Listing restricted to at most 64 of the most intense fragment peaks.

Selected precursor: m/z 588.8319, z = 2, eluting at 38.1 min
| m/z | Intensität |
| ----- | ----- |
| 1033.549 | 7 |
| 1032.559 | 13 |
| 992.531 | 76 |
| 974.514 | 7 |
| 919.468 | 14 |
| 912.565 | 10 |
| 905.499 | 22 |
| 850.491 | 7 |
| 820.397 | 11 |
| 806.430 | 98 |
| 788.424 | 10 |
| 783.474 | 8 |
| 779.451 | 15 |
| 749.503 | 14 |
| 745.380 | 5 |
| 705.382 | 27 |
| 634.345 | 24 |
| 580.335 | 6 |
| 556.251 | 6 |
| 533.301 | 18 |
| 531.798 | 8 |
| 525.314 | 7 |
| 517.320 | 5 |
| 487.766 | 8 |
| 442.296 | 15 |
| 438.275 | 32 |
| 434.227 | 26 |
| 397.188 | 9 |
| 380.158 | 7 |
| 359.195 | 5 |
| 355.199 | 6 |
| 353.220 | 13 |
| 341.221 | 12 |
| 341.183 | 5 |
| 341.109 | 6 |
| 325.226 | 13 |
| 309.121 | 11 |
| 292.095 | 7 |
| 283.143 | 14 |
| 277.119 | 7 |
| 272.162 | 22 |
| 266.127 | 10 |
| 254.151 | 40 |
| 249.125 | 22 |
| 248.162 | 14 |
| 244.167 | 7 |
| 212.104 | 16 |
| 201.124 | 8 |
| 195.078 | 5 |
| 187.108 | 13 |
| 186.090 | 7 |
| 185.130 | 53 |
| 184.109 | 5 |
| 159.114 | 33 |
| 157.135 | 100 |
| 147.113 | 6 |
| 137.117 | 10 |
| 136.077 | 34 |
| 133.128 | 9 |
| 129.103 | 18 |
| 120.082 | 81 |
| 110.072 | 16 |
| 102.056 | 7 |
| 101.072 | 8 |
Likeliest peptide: ALSVTATVGETK 0.99
Modifications: none; Molecular formula: C50H89N13O19; Theoretical neutral mass: 1175.6398 Da; Mass error: +8.0 ppm; Share of listed intensity explained: 57%; Protein match: Microtubule-associated serine/threonine-protein kinase 4 (MAST4, O15021); Taxon: Homo sapiens; Measured neutral mass: 1175.649 Da; Order not shown by the fragments: A1-L2, G9-E10
Assigned peaks:
147.11 y1
248.16 y2
434.23 y4
533.30 y5
634.35 y6
705.38 y7
806.43 y8
905.50 y9
992.53 y10
185.13 b2
272.16 b3
129.10 y1-H2O
359.20 y3-H2O
788.42 y8-H2O
974.51 y10-H2O
487.77 y10-H2O²⁺
254.15 b3-H2O
353.22 b4-H2O
157.14 a2
244.17 a3
159.11 internal SV-CO
187.11 internal SV
201.12 internal LS
102.06 imm. E

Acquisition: The specimen is from Homo sapiens. Sample details: extract: whole proteome; method: triplex SILAC (light/medium/heavy), basic reversed-phase fractionation, Q Exactive; silac mix: light DMSO, medium lenalidomide 1 uM, heavy lenalidomide 10 uM; fraction: 21. The proteins underwent trypsin digestion. How were the ions fragmented? By HCD.